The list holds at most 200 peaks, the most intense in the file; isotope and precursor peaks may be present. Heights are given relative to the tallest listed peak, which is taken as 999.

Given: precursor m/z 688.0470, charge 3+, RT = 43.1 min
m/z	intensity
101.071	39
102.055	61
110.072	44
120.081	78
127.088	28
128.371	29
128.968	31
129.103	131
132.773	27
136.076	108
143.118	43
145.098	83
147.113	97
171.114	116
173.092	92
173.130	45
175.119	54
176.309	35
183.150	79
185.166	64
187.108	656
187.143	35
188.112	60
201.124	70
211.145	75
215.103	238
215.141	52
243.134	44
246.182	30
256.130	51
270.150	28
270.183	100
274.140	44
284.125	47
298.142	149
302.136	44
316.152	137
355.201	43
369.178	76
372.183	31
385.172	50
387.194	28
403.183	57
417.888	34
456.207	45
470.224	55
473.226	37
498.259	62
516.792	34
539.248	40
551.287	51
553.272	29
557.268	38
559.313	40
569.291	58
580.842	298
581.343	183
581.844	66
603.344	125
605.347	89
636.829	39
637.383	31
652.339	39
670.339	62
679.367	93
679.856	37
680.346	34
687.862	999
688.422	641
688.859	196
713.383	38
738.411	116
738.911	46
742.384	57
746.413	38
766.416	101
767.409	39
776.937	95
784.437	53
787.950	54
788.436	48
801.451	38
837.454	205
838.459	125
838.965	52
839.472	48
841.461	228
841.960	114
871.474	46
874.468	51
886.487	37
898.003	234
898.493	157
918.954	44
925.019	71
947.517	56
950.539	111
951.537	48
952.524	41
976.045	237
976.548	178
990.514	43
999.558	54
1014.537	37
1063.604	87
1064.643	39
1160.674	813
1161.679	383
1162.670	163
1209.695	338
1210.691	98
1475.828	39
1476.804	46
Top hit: DVTATVDSIPLIASSVMSKK, probability 99%
PTMs: none; Elemental formula: C89H156N22O31S; Monoisotopic mass: 2061.1028 Da; Explained intensity: 42%; Bond coverage: 11 of 19; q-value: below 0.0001; From protein: Pyrimidine-nucleoside phosphorylase (SAMN02745219_02242, A0A1M6I886); Residues: 169-188; Order taken from the database: D1-V2, D7-S8, P10-L11, S14-K19
Explained peaks: y(1)-H2O = 129.103, internal-TA-CO = 145.098, y(1) = 147.113, internal-TA = 173.092, internal-VT-CO = 173.130, internal-IP-CO = 183.150, a(2) = 187.108, a(2) isotope = 188.112, internal-VT = 201.124, internal-IP = 211.145, b(2) = 215.103, internal-TAT-H2O = 256.130, internal-TAT = 274.140, internal-VDS-H2O = 284.125, b(3)-H2O = 298.142, internal-VDS = 302.136, b(3) = 316.152, b(4)-H2O = 369.178, b(4) = 387.194, internal-TVDS = 403.183, b(5)-H2O = 470.224, b(6)-H2O = 569.291, y(11) 2+ = 580.842, y(11) 2+ isotope = 581.343, y(11) 2+ 2nd isotope = 581.844, y(12) 2+ = 637.383, y(14) 2+ = 738.411, y(14) 2+ isotope = 738.911, y(7) = 766.416, y(15) 2+ = 787.950, y(8) = 837.454, y(8) isotope = 838.459, y(9) = 950.539, y(9) isotope = 951.537, y(11) = 1160.674, y(11) isotope = 1161.679, y(14) = 1475.828

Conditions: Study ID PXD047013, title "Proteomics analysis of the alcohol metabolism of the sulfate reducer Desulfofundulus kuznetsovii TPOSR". Taxonomy: Desulfofundulus sp. TPOSR. The study asks which enzymes a newly isolated thermophilic sulfate reducer uses to oxidise methanol, since its methyl transferase operon is incomplete. Cells were grown with sulfate and methanol, ethanol or lactate as electron donor, in medium with or without cobalt and vitamin B12, and whole-cell proteomes were compared by label-free quantification. The sample: strain: TPOSR (DSM 110707); genome: GCF_011393055.1; material: cells; treatment: lactate (20 mM) as electron donor; time: mid-exponential phase. Protein cleavage by trypsin. The instrument in this experiment was Orbitrap Exploris 480; ions were fragmented by HCD.